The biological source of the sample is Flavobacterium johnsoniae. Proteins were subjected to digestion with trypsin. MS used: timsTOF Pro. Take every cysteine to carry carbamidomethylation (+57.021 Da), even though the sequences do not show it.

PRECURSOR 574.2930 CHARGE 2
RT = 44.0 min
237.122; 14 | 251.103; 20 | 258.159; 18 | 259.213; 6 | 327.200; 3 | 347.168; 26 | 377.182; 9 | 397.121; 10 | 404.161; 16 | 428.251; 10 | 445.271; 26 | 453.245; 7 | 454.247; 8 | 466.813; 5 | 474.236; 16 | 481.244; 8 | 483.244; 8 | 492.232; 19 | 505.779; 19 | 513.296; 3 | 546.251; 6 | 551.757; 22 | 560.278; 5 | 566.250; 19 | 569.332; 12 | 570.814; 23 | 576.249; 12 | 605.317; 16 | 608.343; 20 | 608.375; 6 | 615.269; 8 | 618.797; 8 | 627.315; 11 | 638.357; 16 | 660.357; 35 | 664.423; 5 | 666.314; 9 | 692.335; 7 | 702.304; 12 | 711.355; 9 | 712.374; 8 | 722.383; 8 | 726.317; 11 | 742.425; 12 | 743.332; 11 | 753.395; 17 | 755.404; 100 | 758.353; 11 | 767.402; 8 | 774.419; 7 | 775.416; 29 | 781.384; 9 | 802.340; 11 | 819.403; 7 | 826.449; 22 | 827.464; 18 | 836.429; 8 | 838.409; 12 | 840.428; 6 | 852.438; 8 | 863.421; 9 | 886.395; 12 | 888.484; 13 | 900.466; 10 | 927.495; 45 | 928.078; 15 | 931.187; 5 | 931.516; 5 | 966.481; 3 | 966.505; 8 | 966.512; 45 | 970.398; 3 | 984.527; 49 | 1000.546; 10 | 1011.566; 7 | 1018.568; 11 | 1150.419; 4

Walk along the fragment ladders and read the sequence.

The uncharged mass of the precursor at m/z 574.2930 (2+) is 1146.571 Da.

y-ion ladder, read starting at the C-terminus, from H2O plus a proton (19.018):
y? 445.271: +426.253 = unidentified residues
y? 608.343: +163.072 = Y
y? 755.404: +147.061 = F
y? 826.449: +71.045 = A
y? 927.495: +101.046 = T
y? 984.527: +57.032 = G
Going from the last y ion to the whole peptide (MH+): 163.05 = Y

Sequence with mass gaps: YGTAFY[gap 426.253].

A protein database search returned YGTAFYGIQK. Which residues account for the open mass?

426.253 = GIQK (calculated 426.259)
Peptide mass: 1146.571 Da (calculated).

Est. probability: 99%
Fragment assignments:
y4 445.271
y5 608.343
y6 755.404
y7 826.449
y8 927.495
y9 984.527
y4-NH3 428.251
y9-H2O 966.505
int(GTAF) 377.182
int(FYGI) 481.244